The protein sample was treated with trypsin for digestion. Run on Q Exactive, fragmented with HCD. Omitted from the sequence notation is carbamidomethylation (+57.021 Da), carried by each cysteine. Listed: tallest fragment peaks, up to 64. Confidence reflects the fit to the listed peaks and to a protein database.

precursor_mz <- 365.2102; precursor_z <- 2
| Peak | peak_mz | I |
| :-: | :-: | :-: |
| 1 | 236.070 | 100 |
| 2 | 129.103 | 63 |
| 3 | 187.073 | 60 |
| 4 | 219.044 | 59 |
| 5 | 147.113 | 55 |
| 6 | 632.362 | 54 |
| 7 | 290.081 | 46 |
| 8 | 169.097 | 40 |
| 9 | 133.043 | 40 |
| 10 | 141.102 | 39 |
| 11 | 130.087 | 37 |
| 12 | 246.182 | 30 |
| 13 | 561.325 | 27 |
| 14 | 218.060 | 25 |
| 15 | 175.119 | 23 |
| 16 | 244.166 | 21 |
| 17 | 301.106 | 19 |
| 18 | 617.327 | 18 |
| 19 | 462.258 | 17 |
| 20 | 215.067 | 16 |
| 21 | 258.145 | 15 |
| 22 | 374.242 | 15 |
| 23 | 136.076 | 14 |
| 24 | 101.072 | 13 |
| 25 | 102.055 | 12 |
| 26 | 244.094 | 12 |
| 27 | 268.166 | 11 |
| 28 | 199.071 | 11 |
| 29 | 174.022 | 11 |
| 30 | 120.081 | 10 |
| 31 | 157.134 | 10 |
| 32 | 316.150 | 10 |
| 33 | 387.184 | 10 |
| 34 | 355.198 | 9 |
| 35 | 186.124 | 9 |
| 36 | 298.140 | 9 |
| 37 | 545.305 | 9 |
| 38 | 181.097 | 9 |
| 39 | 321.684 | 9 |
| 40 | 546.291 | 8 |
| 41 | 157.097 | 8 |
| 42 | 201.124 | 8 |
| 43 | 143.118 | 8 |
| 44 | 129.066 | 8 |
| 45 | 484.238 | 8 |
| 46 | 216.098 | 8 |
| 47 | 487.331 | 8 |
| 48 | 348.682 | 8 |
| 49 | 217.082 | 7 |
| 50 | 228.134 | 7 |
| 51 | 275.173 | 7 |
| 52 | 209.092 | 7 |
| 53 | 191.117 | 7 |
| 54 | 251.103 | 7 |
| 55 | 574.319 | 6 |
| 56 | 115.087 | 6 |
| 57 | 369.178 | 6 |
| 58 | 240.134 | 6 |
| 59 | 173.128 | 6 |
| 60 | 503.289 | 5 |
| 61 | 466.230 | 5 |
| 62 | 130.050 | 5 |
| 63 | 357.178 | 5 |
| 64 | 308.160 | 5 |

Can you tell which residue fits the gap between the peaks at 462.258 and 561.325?
Gap: 99.067 | Match: valine (V) | Residue mass: 99.068

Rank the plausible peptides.
PAVSEVK
P(correct): 0.99

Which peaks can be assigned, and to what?
102.055 Imm-E | 129.103 y1-H2O | 130.087 y1-NH3 | 141.102 a2 | 147.113 y1 | 169.097 b2 | 240.134 int AVS-H2O | 246.182 y2 | 258.145 int AVS | 268.166 b3 | 298.140 int VSE-H2O | 316.150 int VSE | 355.198 b4 | 462.258 y4 | 466.230 b5-H2O | 484.238 b5 | 561.325 y5 | 632.362 y6

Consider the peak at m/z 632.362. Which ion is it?
The m/z 632.362 peak is y6, meaning the last 6 residues (AVSEVK), charge 1+.